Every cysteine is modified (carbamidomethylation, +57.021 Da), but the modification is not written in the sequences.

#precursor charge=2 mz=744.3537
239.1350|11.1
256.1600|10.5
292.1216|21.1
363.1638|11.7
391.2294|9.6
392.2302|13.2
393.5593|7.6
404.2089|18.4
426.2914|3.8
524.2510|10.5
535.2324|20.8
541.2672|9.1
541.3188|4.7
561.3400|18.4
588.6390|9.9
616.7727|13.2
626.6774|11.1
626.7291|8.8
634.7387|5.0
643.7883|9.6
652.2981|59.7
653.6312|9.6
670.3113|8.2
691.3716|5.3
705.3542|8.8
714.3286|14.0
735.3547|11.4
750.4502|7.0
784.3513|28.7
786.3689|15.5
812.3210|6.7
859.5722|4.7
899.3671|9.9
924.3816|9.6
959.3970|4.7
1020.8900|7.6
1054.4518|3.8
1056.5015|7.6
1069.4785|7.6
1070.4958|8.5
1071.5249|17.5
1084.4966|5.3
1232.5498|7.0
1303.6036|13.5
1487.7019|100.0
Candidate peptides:
- ALAYGLDNEHEQK (almost certain, 99%)
PTMs: none
Molecular formula: C64H98N18O23
Theoretical neutral mass: 1486.7052 Da
Precursor error: -8.3 ppm
Bonds covered: 8 of 12
Measured neutral mass: 1486.693 Da
Peptide ends: one end was not made by the enzyme
Annotation:
239.1350|11.1 <?>
256.1600|10.5 <b3>
292.1216|21.1 <?>
363.1638|11.7 <?>
391.2294|9.6 <?>
392.2302|13.2 <?>
393.5593|7.6 <?>
404.2089|18.4 <y3>
426.2914|3.8 <?>
524.2510|10.5 <y4-NH3>
535.2324|20.8 <?>
541.2672|9.1 <y4>
541.3188|4.7 <?>
561.3400|18.4 <?>
588.6390|9.9 <?>
616.7727|13.2 <y10^2+>
626.6774|11.1 <?>
626.7291|8.8 <?>
634.7387|5.0 <?>
643.7883|9.6 <y11-NH3^2+>
652.2981|59.7 <y11^2+>
653.6312|9.6 <?>
670.3113|8.2 <y5>
691.3716|5.3 <?>
705.3542|8.8 <?>
714.3286|14.0 <?>
735.3547|11.4 <p-H2O^2+>
750.4502|7.0 <?>
784.3513|28.7 <y6>
786.3689|15.5 <?>
812.3210|6.7 <?>
859.5722|4.7 <?>
899.3671|9.9 <y7>
924.3816|9.6 <?>
959.3970|4.7 <?>
1020.8900|7.6 <?>
1054.4518|3.8 <?>
1056.5015|7.6 <a10>
1069.4785|7.6 <y9>
1070.4958|8.5 <?>
1071.5249|17.5 <?>
1084.4966|5.3 <b10>
1232.5498|7.0 <y10>
1303.6036|13.5 <y11>
1487.7019|100.0 <p>

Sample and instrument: Proteolysis: trypsin.